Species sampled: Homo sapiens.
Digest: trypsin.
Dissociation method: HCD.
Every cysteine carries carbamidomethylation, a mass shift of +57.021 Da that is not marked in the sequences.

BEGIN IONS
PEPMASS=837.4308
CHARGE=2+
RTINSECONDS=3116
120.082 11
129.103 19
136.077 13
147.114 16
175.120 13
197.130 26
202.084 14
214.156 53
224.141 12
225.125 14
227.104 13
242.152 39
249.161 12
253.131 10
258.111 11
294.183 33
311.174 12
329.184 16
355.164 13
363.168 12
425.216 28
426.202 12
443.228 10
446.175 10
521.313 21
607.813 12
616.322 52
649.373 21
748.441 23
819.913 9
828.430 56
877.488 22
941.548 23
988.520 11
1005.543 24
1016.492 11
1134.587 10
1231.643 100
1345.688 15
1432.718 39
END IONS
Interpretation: QLSNPQ(+0.98)QEVQNIFK, high
Theoretical neutral mass: 1672.8420 Da; Mass error: +3.0 ppm; Cleavages seen: 11 of 13; Organism: Homo sapiens; Measured neutral mass: 1672.847 Da; Order not shown by the fragments: Q1-L2, N11-I12
Assignments: y10 1231.643 | parent-H2O^2 828.430 | a2 214.156 | y10^2 616.322 | b2 242.152 | y12 1432.718 | y2 294.183 | b4-H2O 425.216 | y8 1005.543 | y6 748.441 | y7 877.488 | y4 521.313 | y5 649.373 | y1-H2O 129.103 | y1 147.114 | b3 329.184 | y11 1345.688 | b2-NH3 225.125 | internal SN 202.084 | internal PQ(+0.98)Q 355.164 | internal PQ(+0.98) 227.104 | b2-H2O 224.141 | b3-H2O 311.174 | y10-NH3^2 607.813 | b4-NH3 426.202 | imm. F 120.082 | internal Q(+0.98)Q 258.111 | y8-NH3 988.520 | b4 443.228 | y9 1134.587